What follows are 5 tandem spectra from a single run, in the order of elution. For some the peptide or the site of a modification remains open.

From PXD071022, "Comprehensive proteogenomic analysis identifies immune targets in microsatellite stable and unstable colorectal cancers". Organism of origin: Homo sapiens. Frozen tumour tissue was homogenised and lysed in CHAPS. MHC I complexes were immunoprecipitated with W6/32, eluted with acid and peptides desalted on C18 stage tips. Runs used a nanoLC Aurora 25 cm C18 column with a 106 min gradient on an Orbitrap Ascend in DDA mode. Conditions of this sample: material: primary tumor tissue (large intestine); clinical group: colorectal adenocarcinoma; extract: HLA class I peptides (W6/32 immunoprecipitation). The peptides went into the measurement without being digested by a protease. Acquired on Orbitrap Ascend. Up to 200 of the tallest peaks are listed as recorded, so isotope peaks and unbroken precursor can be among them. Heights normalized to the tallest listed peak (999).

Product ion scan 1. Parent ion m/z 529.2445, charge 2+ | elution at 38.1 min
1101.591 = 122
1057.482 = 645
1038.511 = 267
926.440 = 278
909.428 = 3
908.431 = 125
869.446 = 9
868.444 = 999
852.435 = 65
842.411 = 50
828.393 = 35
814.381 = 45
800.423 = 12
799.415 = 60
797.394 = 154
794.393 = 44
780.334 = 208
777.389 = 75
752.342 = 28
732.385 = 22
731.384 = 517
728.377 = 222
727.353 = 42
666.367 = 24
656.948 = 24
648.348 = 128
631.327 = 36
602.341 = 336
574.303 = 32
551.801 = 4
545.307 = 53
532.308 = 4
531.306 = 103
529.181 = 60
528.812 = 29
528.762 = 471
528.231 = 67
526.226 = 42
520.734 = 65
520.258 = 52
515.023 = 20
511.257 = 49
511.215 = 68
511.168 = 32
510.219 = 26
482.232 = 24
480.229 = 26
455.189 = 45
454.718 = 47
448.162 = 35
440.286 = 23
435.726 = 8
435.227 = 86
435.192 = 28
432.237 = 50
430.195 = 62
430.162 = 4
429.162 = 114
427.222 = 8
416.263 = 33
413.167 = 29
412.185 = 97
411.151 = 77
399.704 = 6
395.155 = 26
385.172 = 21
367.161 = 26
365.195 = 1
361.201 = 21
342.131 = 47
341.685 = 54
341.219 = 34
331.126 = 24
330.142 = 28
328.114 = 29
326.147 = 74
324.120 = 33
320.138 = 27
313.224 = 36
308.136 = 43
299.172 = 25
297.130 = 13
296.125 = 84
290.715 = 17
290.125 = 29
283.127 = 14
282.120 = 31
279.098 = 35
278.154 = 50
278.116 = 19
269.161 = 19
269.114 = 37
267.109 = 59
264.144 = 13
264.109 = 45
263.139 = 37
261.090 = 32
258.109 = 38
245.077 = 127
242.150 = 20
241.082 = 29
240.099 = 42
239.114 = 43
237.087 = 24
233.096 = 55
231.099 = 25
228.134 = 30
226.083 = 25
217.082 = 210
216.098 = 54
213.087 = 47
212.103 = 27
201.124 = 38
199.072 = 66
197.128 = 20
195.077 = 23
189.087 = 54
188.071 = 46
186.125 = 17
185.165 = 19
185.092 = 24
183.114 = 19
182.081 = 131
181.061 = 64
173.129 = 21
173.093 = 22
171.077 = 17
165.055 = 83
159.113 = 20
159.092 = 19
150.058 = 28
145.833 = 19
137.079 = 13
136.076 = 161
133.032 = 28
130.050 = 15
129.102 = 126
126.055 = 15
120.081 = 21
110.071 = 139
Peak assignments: 150.058 [y1], 278.154 [y2], 797.394 [y6], 926.440 [y7], 261.090 [b2], 326.147 [b5 2+], 780.334 [b6], 908.431 [b7], 454.718 [b7 2+], 233.096 [a2], 752.342 [a6], 520.734 [precursor-NH3 2+], 1057.482 [precursor], 120.081 [immonium F], 909.428 [b7 isotope]
Best candidate: MESRFEKM 55% / anything else 45%

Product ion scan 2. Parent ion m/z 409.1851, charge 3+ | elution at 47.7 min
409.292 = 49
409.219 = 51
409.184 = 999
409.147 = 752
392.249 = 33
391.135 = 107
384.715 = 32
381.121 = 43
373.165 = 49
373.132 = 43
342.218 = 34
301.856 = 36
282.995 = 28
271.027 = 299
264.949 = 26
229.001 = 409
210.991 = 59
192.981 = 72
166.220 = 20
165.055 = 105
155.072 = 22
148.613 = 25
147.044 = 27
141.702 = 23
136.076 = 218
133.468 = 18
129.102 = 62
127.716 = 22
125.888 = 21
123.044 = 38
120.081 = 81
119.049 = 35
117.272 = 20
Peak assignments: -
Best candidate: unidentified

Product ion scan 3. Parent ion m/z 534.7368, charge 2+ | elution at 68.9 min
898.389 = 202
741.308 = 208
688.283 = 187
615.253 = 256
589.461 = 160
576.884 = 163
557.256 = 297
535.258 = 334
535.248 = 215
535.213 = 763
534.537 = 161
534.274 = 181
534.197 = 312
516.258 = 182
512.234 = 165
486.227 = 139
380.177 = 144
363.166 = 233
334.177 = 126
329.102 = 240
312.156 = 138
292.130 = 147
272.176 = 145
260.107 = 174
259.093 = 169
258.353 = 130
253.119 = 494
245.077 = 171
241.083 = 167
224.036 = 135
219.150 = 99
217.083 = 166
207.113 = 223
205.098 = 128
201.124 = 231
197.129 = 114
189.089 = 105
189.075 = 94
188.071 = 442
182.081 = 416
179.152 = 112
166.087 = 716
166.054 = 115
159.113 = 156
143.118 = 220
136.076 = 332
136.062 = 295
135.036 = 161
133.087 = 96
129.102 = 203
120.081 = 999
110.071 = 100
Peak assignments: 166.087 [y1], 253.119 [y2], 259.093 [b2], 557.256 [b5], 363.166 [y3-H2O], 241.083 [b2-H2O], 120.081 [immonium F]
Best candidate: EEVQAMQSF 98%
Calculated monoisotopic mass: 1067.4594 Da
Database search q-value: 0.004

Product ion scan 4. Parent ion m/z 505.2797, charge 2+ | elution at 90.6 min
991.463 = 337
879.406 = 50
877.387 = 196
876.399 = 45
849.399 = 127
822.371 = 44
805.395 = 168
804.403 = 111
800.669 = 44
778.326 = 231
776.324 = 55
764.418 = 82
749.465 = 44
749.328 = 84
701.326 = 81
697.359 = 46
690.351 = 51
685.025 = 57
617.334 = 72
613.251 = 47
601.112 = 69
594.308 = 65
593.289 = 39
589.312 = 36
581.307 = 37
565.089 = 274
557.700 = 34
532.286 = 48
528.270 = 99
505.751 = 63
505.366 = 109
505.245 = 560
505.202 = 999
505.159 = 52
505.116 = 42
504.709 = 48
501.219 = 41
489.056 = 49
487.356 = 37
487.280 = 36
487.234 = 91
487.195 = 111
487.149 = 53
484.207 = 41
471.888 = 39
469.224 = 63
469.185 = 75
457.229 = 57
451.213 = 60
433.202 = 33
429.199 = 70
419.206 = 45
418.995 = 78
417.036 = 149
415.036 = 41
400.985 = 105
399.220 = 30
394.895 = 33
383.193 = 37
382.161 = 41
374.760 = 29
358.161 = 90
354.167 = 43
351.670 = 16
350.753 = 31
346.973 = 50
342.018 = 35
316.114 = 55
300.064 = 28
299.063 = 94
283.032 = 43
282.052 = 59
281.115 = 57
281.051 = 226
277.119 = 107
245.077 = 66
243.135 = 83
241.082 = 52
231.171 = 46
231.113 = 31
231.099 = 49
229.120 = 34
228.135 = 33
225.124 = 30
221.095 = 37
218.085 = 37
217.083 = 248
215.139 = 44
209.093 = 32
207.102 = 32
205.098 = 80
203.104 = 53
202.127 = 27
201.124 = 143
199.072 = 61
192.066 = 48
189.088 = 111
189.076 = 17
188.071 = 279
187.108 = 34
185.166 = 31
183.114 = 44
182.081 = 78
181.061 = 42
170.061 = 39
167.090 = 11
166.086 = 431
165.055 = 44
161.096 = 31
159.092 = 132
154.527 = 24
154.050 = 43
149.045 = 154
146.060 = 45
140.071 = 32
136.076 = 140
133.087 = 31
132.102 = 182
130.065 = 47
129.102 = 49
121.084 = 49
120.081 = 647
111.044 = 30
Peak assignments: -
Best candidate: none found

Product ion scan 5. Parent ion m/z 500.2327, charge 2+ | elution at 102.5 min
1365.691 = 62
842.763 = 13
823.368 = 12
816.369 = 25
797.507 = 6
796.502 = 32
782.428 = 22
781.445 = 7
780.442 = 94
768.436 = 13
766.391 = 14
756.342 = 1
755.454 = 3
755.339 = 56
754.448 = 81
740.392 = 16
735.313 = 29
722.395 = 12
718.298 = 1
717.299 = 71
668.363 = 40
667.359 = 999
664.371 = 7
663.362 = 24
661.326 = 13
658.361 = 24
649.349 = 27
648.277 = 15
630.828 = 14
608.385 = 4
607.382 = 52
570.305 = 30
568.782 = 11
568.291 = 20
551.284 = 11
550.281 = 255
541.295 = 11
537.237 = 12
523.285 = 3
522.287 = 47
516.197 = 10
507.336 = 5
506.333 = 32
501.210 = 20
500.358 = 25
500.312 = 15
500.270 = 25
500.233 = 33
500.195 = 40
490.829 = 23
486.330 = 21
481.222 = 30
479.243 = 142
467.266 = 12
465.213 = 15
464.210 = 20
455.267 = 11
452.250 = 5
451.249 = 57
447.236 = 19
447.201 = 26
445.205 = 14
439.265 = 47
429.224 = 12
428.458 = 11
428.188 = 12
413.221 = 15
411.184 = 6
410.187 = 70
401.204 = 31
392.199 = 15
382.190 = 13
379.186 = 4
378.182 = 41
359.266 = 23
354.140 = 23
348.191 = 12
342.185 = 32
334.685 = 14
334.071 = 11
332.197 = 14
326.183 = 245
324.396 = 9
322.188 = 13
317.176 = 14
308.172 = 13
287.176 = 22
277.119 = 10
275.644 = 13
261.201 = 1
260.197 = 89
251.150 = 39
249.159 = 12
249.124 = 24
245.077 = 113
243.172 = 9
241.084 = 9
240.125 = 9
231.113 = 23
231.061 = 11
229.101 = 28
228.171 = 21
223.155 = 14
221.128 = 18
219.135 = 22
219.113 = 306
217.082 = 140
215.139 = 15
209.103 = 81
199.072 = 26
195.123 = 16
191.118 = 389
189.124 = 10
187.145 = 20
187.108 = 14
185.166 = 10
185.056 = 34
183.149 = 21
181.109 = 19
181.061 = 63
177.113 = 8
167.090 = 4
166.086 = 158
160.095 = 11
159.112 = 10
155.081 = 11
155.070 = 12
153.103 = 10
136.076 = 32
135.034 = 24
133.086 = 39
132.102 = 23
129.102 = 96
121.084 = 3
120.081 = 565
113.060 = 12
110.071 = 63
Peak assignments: 166.086 [y1], 392.199 [y6 2+], 217.082 [b2], 354.140 [b3], 648.277 [b5], 735.313 [b6], 199.072 [b2-H2O], 717.299 [b6-H2O], 816.369 [b7-H2O], 500.233 [precursor 2+], 110.071 [immonium H], 120.081 [immonium F], 121.084 [immonium F isotope], 167.090 [y1 isotope], 718.298 [b6-H2O isotope]
Best candidate: SEHFFSVF 60% / anything else 40%
Looks chimeric with: DEFTFVKL [z=2] - 132.102 [y1], 245.077 [b2], 260.197 [y2], 359.266 [y3], 506.333 [y4], 607.382 [y5], 754.448 [y6]